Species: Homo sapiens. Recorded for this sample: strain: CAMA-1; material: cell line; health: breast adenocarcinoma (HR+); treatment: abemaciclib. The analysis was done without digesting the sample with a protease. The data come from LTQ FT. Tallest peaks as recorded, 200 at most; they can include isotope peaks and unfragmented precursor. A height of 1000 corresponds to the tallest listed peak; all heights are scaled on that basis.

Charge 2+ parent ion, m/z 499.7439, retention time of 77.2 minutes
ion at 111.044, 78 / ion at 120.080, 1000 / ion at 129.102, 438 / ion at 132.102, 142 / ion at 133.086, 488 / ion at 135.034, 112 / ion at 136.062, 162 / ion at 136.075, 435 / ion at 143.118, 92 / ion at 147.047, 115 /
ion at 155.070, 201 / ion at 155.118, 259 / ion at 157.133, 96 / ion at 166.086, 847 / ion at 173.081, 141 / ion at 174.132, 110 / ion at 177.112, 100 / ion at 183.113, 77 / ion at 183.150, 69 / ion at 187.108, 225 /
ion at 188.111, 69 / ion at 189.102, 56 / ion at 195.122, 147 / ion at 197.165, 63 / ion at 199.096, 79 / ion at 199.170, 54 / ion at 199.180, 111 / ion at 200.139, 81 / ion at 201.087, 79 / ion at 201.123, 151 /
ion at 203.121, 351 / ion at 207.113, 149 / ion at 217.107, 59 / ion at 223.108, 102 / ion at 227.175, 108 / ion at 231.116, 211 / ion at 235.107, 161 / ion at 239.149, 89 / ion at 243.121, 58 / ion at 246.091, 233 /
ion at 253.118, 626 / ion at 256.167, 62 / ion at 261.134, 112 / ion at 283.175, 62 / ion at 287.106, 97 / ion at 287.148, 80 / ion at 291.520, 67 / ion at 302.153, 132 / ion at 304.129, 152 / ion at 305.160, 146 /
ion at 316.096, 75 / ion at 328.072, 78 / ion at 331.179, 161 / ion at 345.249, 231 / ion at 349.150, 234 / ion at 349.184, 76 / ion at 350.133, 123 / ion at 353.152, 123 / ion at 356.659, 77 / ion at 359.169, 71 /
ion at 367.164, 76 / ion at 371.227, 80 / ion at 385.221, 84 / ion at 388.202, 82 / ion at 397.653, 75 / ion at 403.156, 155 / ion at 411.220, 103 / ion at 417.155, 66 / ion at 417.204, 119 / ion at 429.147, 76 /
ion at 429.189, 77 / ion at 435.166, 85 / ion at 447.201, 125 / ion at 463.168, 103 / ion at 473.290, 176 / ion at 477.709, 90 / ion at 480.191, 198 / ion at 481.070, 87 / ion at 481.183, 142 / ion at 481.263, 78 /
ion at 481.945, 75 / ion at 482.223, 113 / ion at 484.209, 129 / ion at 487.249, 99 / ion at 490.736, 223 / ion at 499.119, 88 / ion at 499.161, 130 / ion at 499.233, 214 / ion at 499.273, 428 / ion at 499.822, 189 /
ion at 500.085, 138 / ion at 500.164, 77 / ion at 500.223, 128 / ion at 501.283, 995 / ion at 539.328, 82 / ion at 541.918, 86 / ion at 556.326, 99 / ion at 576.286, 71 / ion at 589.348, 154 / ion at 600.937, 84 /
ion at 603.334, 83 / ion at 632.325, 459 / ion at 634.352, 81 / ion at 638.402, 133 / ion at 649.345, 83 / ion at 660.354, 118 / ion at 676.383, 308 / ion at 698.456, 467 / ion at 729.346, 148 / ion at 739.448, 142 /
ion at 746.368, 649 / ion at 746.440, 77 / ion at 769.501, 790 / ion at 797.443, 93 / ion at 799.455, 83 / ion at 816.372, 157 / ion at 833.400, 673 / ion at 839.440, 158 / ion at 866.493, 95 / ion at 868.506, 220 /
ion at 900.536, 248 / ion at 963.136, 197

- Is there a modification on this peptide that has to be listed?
  The answer is no.

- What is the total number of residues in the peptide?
  9 residues long.

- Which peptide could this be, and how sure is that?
  KAMGIMNSF
Estimated confidence: 99%

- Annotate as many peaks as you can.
  120.080 immonium F, 166.086 y1, 183.113 b2-NH3, 200.139 b2, 235.107 y2-H2O, 253.118 y2, 302.153 MGI internal, 331.179 b3, 349.150 y3-H2O, 350.133 y3-NH3, 367.164 y3, 388.202 b4, 417.204 b8++, 480.191 y4-H2O, 490.736 p-H2O++, 632.325 b6, 729.346 b7-NH3, 746.368 b7, 816.372 b8-NH3, 833.400 b8

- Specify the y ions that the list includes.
  y1, y2 and y3.

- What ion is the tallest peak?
  m/z 120.080 corresponds to immonium F, i.e. the immonium ion of phenylalanine.

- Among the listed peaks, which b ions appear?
  b2, b3, b4, b6, b7 and b8.